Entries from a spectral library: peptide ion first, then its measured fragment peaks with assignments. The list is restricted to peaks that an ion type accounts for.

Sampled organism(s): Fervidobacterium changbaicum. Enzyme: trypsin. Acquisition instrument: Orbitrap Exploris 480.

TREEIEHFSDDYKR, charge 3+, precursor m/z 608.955
mz=120.081 int=0.29 (imm F)
mz=175.119 int=0.37 (y1)
mz=448.221 int=0.53 (b7^2)
mz=466.277 int=0.15 (y3)
mz=534.249 int=0.15 (y8^2)
mz=581.301 int=0.20 (y4)
mz=603.290 int=0.19 (prec-17^3)
mz=680.299 int=0.23 (b11^2)
mz=696.337 int=0.22 (y5)
mz=730.375 int=0.13 (a6)
mz=758.366 int=1.00 (b6)
mz=783.367 int=0.84 (y6)
mz=895.425 int=0.14 (b7)
mz=930.440 int=0.58 (y7)
Posterior probability: 99%

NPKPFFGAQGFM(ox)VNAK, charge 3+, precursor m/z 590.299
mz=120.081 int=1.00 (imm F)
mz=129.066 int=0.10 (internal GA)
mz=129.102 int=0.38 (y1-18)
mz=130.086 int=0.13 (y1-17)
mz=147.113 int=0.13 (y1)
mz=217.133 int=0.14 (internal PF-28)
mz=218.150 int=0.11 (y2)
mz=226.156 int=0.17 (internal PK)
mz=245.128 int=0.19 (internal PF)
mz=332.195 int=0.25 (y3)
mz=392.197 int=0.13 (internal PFF)
mz=431.261 int=0.28 (y4)
mz=514.295 int=0.18 (y5-64)
mz=578.299 int=0.32 (y5)
mz=718.392 int=0.29 (y7-64)
mz=725.367 int=0.17 (y6)
mz=782.383 int=0.49 (y7)
mz=788.407 int=0.27 (b7)
mz=893.428 int=0.15 (y8-17)
mz=910.453 int=0.15 (y8)
Posterior probability: 99%

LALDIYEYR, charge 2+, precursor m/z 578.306
mz=136.077 int=0.69 (imm Y)
mz=157.134 int=0.81 (a2)
mz=175.119 int=0.52 (y1)
mz=185.129 int=0.88 (b2)
mz=630.291 int=0.75 (y4)
mz=858.403 int=1.00 (y6)
mz=971.491 int=0.80 (y7)
mz=1042.522 int=0.49 (y8)
Posterior probability: 99%

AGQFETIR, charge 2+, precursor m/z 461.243
mz=120.081 int=0.25 (imm F)
mz=129.066 int=0.34 (b2)
mz=158.092 int=0.07 (y1-17)
mz=175.119 int=0.38 (y1)
mz=186.087 int=0.20 (internal GQ)
mz=187.144 int=0.04 (internal TI-28)
mz=215.138 int=0.08 (internal TI)
mz=229.129 int=0.07 (a3)
mz=257.125 int=0.14 (b3)
mz=271.176 int=0.04 (y2-17)
mz=288.203 int=0.17 (y2)
mz=378.167 int=0.04 (internal FET)
mz=388.208 int=0.26 (y6-18^2)
mz=389.252 int=0.28 (y3)
mz=452.726 int=0.06 (prec-17^2)
mz=500.284 int=0.05 (y4-18)
mz=518.294 int=0.45 (y4)
mz=665.362 int=1.00 (y5)
mz=776.393 int=0.19 (y6-17)
mz=793.417 int=0.08 (y6)
mz=833.412 int=0.07 (y7-17)
mz=850.444 int=0.13 (y7)
Posterior probability: 99%

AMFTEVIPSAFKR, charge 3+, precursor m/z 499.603
mz=120.081 int=0.72 (imm F)
mz=175.090 int=0.45 (a2)
mz=175.118 int=0.09 (y1)
mz=183.149 int=0.09 (internal IP-28)
mz=201.124 int=0.10 (internal EV-28)
mz=203.085 int=0.15 (b2)
mz=211.145 int=0.05 (internal IP)
mz=221.129 int=0.09 (internal FT-28)
mz=229.119 int=0.09 (internal EV)
mz=249.124 int=0.16 (internal FT)
mz=312.156 int=0.03 (internal TEV-18)
mz=330.169 int=0.19 (internal TEV)
mz=344.198 int=0.03 (y6-18^2)
mz=350.154 int=0.03 (b3)
mz=353.206 int=0.25 (y6^2)
mz=360.156 int=0.09 (internal FTE-18)
mz=378.166 int=0.10 (internal FTE)
mz=409.749 int=0.03 (y7^2)
mz=477.234 int=0.08 (internal FTEV)
mz=521.322 int=0.03 (y4)
mz=608.353 int=0.08 (y5)
mz=687.400 int=0.03 (y6-18)
mz=688.386 int=0.06 (y6-17)
mz=705.404 int=1.00 (y6)
mz=818.488 int=0.19 (y7)
mz=917.557 int=0.13 (y8)
mz=1046.595 int=0.06 (y9)
Posterior probability: 99%